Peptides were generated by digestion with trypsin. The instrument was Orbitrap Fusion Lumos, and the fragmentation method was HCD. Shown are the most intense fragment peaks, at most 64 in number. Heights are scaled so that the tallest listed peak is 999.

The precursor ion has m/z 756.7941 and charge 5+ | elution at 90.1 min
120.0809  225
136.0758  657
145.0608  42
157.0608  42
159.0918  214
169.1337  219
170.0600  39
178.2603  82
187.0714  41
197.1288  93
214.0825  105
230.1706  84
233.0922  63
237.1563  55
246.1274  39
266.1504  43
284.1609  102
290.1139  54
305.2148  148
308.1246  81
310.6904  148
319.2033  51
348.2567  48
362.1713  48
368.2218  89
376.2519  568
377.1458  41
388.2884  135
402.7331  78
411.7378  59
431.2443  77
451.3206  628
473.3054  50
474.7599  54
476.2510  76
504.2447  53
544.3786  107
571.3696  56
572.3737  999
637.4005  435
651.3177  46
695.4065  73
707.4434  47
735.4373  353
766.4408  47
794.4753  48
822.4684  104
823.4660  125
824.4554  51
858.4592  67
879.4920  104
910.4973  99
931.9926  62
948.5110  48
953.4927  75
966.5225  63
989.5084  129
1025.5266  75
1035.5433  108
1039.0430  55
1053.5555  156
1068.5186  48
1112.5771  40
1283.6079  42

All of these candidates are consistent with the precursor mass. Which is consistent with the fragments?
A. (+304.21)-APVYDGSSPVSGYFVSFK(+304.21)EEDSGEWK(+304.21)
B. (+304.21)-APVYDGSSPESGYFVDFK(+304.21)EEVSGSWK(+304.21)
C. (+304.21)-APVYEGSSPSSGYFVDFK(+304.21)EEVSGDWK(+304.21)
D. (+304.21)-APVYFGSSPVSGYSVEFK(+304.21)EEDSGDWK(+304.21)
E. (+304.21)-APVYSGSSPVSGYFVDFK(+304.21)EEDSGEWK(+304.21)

E

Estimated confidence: very strong, 99%
Peak labels: b(3) = 572.3737; imm(Y) = 136.0758; y(1) = 451.3206; b(1) = 376.2519; y(2) = 637.4005; b(4) = 735.4373; imm(F) = 120.0809; int. PV-CO = 169.1337; imm(W) = 159.0918; b(8) = 1053.5555; tag ion = 305.2148; y(2)-NH3(2+) = 310.6904; y(11)(2+) = 989.5084; y(4) = 823.4660; b(8)-H2O = 1035.5433; a(3) = 544.3786; b(5) = 822.4684; b(6) = 879.4920; int. SPV = 284.1609; y(5) = 910.4973; int. PV = 197.1288; int. YSG = 308.1246; y(6) = 1025.5266; int. DFK(+304.21) = 695.4065; y(9)(2+) = 858.4592; b(7) = 966.5225; y(10)(2+) = 931.9926; y(12)(2+) = 1039.0430; int. YSG-H2O = 290.1139; int. PVYSG = 504.2447; y(2)(2+) = 319.2033; b(2) = 473.3054; b(7)-H2O = 948.5110; int. FVD = 362.1713; a(1) = 348.2567; a(5) = 794.4753; y(3) = 766.4408; a(4) = 707.4434; int. PVSGYF = 651.3177; int. SPV-H2O = 266.1504; y(8) = 1283.6079; int. SG = 145.0608; int. GE = 187.0714; y(13)(2+) = 1112.5771